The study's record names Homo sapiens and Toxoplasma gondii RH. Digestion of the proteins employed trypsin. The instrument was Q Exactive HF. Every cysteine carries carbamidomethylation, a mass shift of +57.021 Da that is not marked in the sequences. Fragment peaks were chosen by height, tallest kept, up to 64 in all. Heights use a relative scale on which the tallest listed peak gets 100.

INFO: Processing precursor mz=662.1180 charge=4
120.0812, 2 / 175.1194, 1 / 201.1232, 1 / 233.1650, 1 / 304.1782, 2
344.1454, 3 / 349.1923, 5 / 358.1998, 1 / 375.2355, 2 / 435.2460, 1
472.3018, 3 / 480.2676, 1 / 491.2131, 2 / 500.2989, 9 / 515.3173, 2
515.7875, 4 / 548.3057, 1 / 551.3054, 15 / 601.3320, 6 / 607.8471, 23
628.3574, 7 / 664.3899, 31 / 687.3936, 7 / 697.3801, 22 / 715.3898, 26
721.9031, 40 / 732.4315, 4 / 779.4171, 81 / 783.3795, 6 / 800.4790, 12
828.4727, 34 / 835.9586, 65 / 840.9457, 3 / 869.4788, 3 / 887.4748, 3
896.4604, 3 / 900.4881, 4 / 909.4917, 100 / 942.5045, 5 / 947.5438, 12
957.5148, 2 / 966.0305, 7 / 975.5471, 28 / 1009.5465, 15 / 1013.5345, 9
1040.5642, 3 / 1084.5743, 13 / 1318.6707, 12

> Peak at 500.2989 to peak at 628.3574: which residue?
A residue mass of 128.0586, that of glutamine (Q), matches the observed gap of 128.0585.

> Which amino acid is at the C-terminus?
It is arginine (R).

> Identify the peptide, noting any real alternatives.
RFPVQSLFLDDLLAATTRPESLR (secure, 99%)

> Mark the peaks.
909.4917 → y16^2+
779.4171 → y14^2+
835.9586 → y15^2+
721.9031 → y13^2+
828.4727 → b7
664.3899 → y12^2+
975.5471 → b8
715.3898 → b6
607.8471 → y11^2+
697.3801 → b6-H2O
1009.5465 → y18^2+
551.3054 → y10^2+
1084.5743 → y10-NH3
800.4790 → a7
1318.6707 → b11
947.5438 → a8
500.2989 → b4
1013.5345 → y9-NH3
628.3574 → b5
966.0305 → y17^2+
687.3936 → a6
601.3320 → y5
942.5045 → y8-NH3
349.1923 → b6-H2O^2+
515.7875 → y9^2+
900.4881 → y16-H2O^2+
344.1454 → int LDD
472.3018 → a4
120.0812 → imm. F
304.1782 → b2
375.2355 → y3
491.2131 → int FLDD
480.2676 → y8^2+
358.1998 → b6^2+
175.1194 → y1
201.1232 → int SL